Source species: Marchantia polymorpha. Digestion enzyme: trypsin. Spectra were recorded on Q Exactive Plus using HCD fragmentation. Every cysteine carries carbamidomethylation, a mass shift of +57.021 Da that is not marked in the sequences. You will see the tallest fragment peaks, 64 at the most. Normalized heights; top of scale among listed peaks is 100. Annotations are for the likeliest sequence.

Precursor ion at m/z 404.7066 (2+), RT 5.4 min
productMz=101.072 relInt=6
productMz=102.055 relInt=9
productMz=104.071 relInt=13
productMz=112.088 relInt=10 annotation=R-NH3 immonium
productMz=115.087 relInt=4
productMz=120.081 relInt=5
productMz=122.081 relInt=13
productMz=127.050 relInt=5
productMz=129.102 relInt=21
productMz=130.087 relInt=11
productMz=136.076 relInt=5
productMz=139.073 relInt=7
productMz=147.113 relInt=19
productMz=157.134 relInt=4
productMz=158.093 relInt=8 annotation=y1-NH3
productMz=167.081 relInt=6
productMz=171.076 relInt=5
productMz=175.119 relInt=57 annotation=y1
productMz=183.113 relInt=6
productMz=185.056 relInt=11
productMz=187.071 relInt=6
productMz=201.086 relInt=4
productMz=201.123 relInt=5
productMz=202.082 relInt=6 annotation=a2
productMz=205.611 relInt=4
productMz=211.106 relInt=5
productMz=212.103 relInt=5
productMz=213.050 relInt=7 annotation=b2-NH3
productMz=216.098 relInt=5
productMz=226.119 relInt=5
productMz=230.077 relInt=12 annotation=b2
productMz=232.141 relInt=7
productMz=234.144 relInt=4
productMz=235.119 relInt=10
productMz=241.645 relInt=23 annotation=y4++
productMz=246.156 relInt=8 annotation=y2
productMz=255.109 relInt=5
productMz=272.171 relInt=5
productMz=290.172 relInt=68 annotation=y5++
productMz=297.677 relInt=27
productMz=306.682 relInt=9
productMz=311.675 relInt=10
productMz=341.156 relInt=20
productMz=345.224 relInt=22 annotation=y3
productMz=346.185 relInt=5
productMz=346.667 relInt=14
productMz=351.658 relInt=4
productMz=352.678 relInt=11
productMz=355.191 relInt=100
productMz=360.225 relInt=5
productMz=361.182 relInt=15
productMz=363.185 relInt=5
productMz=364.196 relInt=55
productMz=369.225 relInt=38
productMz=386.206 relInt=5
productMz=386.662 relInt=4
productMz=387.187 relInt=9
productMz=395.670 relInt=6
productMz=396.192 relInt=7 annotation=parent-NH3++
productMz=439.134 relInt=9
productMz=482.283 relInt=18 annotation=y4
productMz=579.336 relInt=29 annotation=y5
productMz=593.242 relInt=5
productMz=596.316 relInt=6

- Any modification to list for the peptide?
  None.

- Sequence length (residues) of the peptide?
  Residues: 7.

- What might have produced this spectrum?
    DNPHVAR | 0.98

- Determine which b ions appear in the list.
  b2.